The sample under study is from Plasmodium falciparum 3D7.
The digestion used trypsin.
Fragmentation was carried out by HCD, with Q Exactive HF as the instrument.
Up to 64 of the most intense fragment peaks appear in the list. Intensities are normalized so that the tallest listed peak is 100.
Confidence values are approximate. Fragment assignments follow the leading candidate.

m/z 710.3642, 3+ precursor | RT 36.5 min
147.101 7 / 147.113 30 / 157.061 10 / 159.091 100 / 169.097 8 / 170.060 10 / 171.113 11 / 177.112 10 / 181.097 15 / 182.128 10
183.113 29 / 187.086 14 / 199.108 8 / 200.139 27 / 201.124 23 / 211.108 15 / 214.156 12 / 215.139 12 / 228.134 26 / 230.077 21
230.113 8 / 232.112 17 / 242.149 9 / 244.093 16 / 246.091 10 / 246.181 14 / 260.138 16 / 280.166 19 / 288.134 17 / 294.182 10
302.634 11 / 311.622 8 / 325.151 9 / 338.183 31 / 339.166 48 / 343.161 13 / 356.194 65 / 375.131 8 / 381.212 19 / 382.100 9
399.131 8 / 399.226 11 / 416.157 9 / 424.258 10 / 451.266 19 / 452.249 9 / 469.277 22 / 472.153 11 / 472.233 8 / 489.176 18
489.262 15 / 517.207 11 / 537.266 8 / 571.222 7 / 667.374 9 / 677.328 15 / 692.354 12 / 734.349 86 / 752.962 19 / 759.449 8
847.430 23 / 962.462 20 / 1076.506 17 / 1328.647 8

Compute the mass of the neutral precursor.
2128.071 Da, calculated as (m/z − 1.00728) × 3.

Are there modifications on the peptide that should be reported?
Negative.

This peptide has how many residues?
Residue count: 19.

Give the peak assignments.
147.113 [y1]; 246.181 [y2]; 489.262 [y4]; 677.328 [y6]; 339.166 [y6^2]; 734.349 [y7]; 847.430 [y8]; 962.462 [y9]; 1076.506 [y10]; 228.134 [b2]; 356.194 [b3]; 469.277 [b4]; 667.374 [b6]; 472.233 [y4-NH3]; 211.108 [b2-NH3]; 338.183 [b3-H2O]; 451.266 [b4-H2O]; 452.249 [b4-NH3]; 200.139 [a2]; 171.113 [internal IG]; 181.097 [internal PT-H2O]; 183.113 [internal TV-H2O]; 199.108 [internal PT]; 201.124 [internal TV]; 214.156 [internal QI-CO]; 230.077 [internal ND]; 242.149 [internal QI]; 244.093 [internal NE]; 246.091 [internal MN]; 260.138 [internal TW-CO]; 288.134 [internal TW]; 343.161 [internal NDI]; 375.131 [internal MNE]; 399.226 [internal PTVT]; 416.157 [internal WND]; 517.207 [internal TWND]; 159.091 [immonium W]

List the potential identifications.
1) QVQIPTVTWNDIGGMNEVK - confident

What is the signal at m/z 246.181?
At m/z 246.181 the ion is y2, which denotes the last 2 residues (VK), charge 1+.

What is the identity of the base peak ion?
The peak at m/z 159.091 comes from immonium W, that is, the immonium ion of tryptophan.